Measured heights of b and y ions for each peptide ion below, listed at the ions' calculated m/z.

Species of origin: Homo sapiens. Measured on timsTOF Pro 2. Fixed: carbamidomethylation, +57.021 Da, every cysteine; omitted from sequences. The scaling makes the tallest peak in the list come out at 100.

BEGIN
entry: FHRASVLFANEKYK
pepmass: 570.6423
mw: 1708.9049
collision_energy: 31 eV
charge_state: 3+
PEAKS
- 285.135	44 <b2>
- 300.156	56 <b5(2+)>
- 310.176	36 <y2>
- 349.690	28 <b6(2+)>
- 376.701	54 <y6(2+)>
- 406.232	65 <b7(2+)>
- 438.271	48 <y3>
- 441.236	30 <b3>
- 450.235	43 <y7(2+)>
- 479.767	65 <b8(2+)>
- 506.777	24 <y8(2+)>
- 515.285	62 <b9(2+)>
- 556.311	44 <y9(2+)>
- 567.314	37 <y4>
- 572.307	25 <b10(2+)>
- 599.305	27 <b5>
- 636.828	31 <b11(2+)>
- 681.357	62 <y5>
- 698.373	74 <b6>
- 752.394	100 <y6>
- 781.926	59 <y13(2+)>
- 782.407	37 <b13(2+)>
- 811.457	66 <b7>
- 899.462	77 <y7>
- 958.526	16 <b8>
- 1012.546	28 <y8>
- 1029.563	36 <b9>
- 1143.606	41 <b10>
END

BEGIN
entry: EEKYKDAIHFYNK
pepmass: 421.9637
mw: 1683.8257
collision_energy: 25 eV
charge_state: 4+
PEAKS
- 261.156	77 <y2>
- 354.677	44 <y5(2+)>
- 411.219	59 <y6(2+)>
- 424.219	78 <y3>
- 446.737	90 <y7(2+)>
- 504.251	61 <y8(2+)>
- 550.251	35 <b4>
- 557.780	48 <b9(2+)>
- 568.298	62 <y9(2+)>
- 571.287	100 <y4>
- 649.830	50 <y10(2+)>
- 678.346	30 <b5>
- 708.346	100 <y5>
- 821.430	33 <y6>
- 864.410	35 <b7>
- 892.468	11 <y7>
- 1007.495	42 <y8>
- 1114.553	32 <b9>
END

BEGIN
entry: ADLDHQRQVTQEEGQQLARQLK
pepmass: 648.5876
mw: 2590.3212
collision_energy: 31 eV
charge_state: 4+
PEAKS
- 300.155	31 <b3>
- 340.654	37 <b6(2+)>
- 415.182	50 <b4>
- 428.772	42 <y7(2+)>
- 482.733	59 <b8(2+)>
- 521.312	45 <y9(2+)>
- 532.268	49 <b9(2+)>
- 544.357	23 <y4>
- 552.241	31 <b5>
- 582.791	55 <b10(2+)>
- 585.833	38 <y10(2+)>
- 615.394	40 <y5>
- 646.821	46 <b11(2+)>
- 650.354	100 <y11(2+)>
- 680.300	18 <b6>
- 711.342	39 <b12(2+)>
- 714.384	5 <y12(2+)>
- 728.478	31 <y6>
- 764.908	35 <y13(2+)>
- 775.863	67 <b13(2+)>
- 804.374	31 <b14(2+)>
- 814.442	30 <y14(2+)>
- 836.401	31 <b7>
- 856.536	12 <y7>
- 868.403	40 <b15(2+)>
- 878.471	46 <y15(2+)>
- 964.460	35 <b8>
- 1041.616	22 <y9>
- 1166.573	11 <b20(2+)>
END

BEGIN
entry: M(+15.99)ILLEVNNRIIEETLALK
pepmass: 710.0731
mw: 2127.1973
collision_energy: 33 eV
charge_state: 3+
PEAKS
- 261.127	27 <b2>
- 374.211	32 <b3>
- 487.295	80 <b4>
- 545.366	41 <y5>
- 616.337	38 <b5>
- 674.408	10 <y6>
- 707.407	39 <y12(2+)>
- 715.406	41 <b6>
- 756.941	55 <y13(2+)>
- 803.451	28 <y7>
- 821.462	29 <y14(2+)>
- 842.951	24 <b14(2+)>
- 878.004	100 <y15(2+)>
- 916.535	56 <y8>
- 934.546	55 <y16(2+)>
- 935.011	41 <b16(2+)>
- 991.088	19 <y17(2+)>
- 991.553	34 <b17(2+)>
- 1029.619	38 <y9>
END

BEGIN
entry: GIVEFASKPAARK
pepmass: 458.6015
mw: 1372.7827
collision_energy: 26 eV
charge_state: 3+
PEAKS
- 270.181	10 <b3>
- 271.674	7 <y5(2+)>
- 303.214	2 <y2>
- 335.722	7 <y6(2+)>
- 374.251	4 <y3>
- 379.238	3 <y7(2+)>
- 399.224	4 <b4>
- 414.756	17 <y8(2+)>
- 445.288	4 <y4>
- 488.290	43 <y9(2+)>
- 536.295	1 <b11(2+)>
- 542.341	73 <y5>
- 552.812	59 <y10(2+)>
- 602.346	100 <y11(2+)>
- 617.329	2 <b6>
- 658.888	7 <y12(2+)>
- 670.436	16 <y6>
- 757.468	29 <y7>
- 828.505	20 <y8>
- 975.573	9 <y9>
- 1104.616	2 <y10>
END

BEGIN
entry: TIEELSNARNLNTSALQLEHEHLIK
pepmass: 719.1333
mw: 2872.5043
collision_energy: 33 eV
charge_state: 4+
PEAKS
- 215.139	100 <b2>
- 260.197	79 <y2>
- 344.182	22 <b3>
- 373.281	43 <y3>
- 388.724	63 <y6(2+)>
- 473.224	43 <b4>
- 510.340	31 <y4>
- 586.308	67 <b5>
- 639.382	6 <y5>
- 776.441	36 <y6>
- 858.420	20 <b8>
- 864.450	67 <b16(2+)>
END

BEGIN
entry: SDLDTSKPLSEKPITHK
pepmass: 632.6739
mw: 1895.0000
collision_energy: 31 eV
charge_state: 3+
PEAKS
- 284.172	63 <y2>
- 316.150	47 <b3>
- 431.177	52 <b4>
- 575.335	75 <y10(2+)>
- 595.356	61 <y5>
- 723.451	60 <y6>
- 733.422	64 <y13(2+)>
- 747.352	37 <b7>
- 790.936	60 <y14(2+)>
- 847.478	100 <y15(2+)>
- 875.455	80 <b16(2+)>
- 904.991	58 <y16(2+)>
- 1149.663	29 <y10>
- 1173.563	16 <b11>
- 1301.658	42 <b12>
END

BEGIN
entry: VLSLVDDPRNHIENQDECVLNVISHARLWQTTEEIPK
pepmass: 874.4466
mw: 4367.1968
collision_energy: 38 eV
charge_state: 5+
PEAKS
- 413.276	61 <b4>
- 486.292	82 <y4>
- 680.373	62 <b12(2+)>
- 742.398	75 <b7>
- 744.894	52 <b13(2+)>
- 804.928	100 <y13(2+)>
- 848.444	75 <y14(2+)>
- 904.986	48 <y15(2+)>
- 923.458	84 <b16(2+)>
- 1011.542	33 <y17(2+)>
- 1068.084	95 <y18(2+)>
- 1246.654	28 <b11>
END